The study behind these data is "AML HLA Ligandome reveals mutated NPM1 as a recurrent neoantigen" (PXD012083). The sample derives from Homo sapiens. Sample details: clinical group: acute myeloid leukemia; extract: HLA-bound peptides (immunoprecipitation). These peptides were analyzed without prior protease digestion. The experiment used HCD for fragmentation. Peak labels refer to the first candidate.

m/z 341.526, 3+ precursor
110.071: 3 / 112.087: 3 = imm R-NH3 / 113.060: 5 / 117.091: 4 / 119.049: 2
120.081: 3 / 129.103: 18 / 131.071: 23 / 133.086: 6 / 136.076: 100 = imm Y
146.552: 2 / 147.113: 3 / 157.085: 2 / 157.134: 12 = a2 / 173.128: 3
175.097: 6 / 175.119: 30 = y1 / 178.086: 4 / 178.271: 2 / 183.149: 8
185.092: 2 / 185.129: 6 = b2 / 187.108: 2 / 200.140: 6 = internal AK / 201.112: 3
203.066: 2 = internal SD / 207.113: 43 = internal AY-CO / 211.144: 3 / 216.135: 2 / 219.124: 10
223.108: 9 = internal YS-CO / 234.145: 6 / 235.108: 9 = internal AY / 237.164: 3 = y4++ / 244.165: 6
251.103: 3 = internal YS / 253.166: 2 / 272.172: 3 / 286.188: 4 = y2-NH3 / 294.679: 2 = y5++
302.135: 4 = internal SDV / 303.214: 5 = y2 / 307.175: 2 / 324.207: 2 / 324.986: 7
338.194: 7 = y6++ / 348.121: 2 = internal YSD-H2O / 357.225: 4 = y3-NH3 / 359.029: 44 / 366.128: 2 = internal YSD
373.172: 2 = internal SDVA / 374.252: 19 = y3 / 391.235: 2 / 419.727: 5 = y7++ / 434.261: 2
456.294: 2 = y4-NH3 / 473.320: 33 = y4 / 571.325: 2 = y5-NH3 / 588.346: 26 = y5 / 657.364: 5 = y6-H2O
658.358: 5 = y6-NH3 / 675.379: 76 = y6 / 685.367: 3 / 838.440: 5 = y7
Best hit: IAYSDVAKR [99%]
Modified residues: none | Chemical formula: C45H75N13O14 | Calculated monoisotopic mass: 1021.5556 Da | Explained intensity: 69% | Bonds covered: 7 of 8 | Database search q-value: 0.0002 | Residues whose order the peaks leave open: I1-A2